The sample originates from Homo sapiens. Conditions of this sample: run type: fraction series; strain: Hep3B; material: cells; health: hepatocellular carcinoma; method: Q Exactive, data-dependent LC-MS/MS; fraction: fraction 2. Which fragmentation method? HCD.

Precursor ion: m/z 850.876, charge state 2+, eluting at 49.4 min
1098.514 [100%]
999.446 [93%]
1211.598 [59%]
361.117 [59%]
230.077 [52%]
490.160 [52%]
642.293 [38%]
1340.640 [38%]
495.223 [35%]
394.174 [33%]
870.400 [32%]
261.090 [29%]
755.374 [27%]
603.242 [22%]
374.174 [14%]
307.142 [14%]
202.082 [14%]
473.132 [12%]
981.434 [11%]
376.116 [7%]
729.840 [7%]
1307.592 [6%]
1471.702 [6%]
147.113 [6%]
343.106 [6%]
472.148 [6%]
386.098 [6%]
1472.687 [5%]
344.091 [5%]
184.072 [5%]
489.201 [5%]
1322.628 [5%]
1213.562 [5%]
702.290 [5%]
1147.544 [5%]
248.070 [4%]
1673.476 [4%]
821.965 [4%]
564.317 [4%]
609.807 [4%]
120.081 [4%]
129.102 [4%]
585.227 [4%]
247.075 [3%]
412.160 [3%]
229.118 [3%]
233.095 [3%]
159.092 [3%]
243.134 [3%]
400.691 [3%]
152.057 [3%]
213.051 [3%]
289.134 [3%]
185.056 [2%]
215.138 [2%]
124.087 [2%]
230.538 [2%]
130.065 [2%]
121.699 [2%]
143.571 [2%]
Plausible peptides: {"NDMELVEDIFTSC(+57.02)K": 0.99}
Mods: carbamidomethylation on C13
Formula: C71H113N17O27S2
Cleavages seen: 12 of 13
Taxon: Homo sapiens
Order not fixed by the main ion series: N1-D2
What each peak is:
1098.514: y9+
999.446: y8+
1211.598: y10+
361.117: b3+
230.077: b2+
490.160: b4+
642.293: y5+
1340.640: y11+
495.223: y4+
394.174: y3+
870.400: y7+
261.090: int ME
755.374: y6+
603.242: b5+
374.174: int MEL
307.142: y2+
202.082: a2+
473.132: b4-NH3+
981.434: y8-H2O+
376.116: int DME
1307.592: b11+
147.113: y1+
343.106: b3-H2O+
472.148: b4-H2O+
344.091: b3-NH3+
489.201: int DMEL
1322.628: y11-H2O+
248.070: int SC(+57.02)
120.081: Imm-F
129.102: y1-H2O+
585.227: b5-H2O+
247.075: int DM
229.118: int VE
233.095: int ME-CO
243.134: int EL
213.051: b2-NH3+
289.134: y2-H2O+
215.138: int EL-CO